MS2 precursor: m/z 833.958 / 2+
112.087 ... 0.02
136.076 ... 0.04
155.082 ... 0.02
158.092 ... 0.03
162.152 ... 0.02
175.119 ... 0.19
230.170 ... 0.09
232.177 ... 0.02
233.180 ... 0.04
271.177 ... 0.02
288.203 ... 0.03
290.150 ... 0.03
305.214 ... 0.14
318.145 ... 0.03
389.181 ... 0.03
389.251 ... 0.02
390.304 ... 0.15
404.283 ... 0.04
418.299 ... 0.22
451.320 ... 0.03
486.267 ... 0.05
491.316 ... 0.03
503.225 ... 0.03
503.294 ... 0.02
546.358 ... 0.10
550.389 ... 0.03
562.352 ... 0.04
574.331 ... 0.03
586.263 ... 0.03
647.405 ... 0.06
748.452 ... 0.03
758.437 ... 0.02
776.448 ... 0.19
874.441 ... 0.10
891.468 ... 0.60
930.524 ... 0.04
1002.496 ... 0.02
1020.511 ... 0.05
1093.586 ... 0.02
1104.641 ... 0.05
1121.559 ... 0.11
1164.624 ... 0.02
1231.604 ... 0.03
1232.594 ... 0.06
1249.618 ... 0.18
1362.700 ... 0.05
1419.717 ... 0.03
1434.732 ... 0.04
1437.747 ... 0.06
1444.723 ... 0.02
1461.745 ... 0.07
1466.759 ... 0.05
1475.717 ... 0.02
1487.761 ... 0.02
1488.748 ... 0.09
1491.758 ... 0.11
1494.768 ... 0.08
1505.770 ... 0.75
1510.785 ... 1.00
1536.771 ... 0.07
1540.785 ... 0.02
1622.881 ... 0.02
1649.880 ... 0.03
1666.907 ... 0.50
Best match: [+304.2071]-IQTQ[+0.9840]PGYANTLR - 0.99
PTMs: a TMTpro tag on the N-terminus and deamidation on Q4; Formula: C67[13C]7H120N18[15N]2O23; Matched intensity: 51%; Bonds covered: 10 of 11; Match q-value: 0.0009; Protein: Solute carrier family 25 member 3 (SLC25A3, Q00325); Location: 190-201; Species: Homo sapiens
Fragment ions: 891.468 y8 | 1666.907 precursor | 418.299 b1 | 175.119 y1 | 776.448 b4 | 1249.618 y11 | 390.304 a1 | 305.214 tag ion | 1121.559 y10 | 874.441 y8-NH3 | 546.358 b2 | 1232.594 y11-NH3 | 647.405 b3 | 1020.511 y9 | 486.267 y4-NH3 | 136.076 immonium Y | 930.524 b6 | 1231.604 y11-H2O | 288.203 y2 | 503.225 int(PGYAN) | 748.452 a4 | 158.092 y1-NH3 | 389.181 int(PGYA) | 574.331 y5 | 318.145 int(PGY) | 389.251 y3 | 1164.624 b8 | 1002.496 y9-H2O | 1093.586 b7 | 503.294 y4 | 271.177 y2-NH3 | 112.087 immonium R-NH3 | 758.437 b4-H2O

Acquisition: The biological source of the sample is Homo sapiens. Digestion of the proteins employed trypsin. The mass spectrometer used for acquisition was Q Exactive HF-X. Multiply charged fragments may be listed at their singly charged m/z, since the data were charge-deconvoluted.